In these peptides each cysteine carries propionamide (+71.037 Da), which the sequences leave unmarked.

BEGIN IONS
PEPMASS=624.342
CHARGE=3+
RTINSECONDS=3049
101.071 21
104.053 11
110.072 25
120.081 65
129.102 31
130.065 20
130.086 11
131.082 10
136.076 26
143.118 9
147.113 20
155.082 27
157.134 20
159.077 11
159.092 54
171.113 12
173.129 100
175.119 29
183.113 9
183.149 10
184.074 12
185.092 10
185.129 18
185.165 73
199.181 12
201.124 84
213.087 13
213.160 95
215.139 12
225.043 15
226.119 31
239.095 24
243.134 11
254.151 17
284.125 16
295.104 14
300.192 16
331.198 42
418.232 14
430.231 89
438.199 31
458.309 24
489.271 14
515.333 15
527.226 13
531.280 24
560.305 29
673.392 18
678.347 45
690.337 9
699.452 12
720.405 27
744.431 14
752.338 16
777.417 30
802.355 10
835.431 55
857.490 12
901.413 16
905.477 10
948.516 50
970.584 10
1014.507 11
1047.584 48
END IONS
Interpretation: ASLMFDHVILAIAASPSK
Probability correct: 99%
Modifications: none | Monoisotopic mass: 1870.0023 Da | Share of listed intensity explained: 23% | Observed mass: 1870.004 Da
Annotated peaks: 120.081 -> F immonium | 331.198 -> y3 | 129.102 -> y1-H2O | 560.305 -> y6 | 110.072 -> H immonium | 147.113 -> y1 | 673.392 -> y7 | 254.151 -> b3-H2O | 901.413 -> b8 | 418.232 -> y4 | 744.431 -> y8 | 489.271 -> y5 | 104.053 -> M immonium | 159.077 -> b2 | 130.086 -> y1-NH3 | 1014.507 -> b9 | 802.355 -> b7 | 131.082 -> a2 | 970.584 -> y10

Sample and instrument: The peptides result from digestion with trypsin. Acquired on Q Exactive.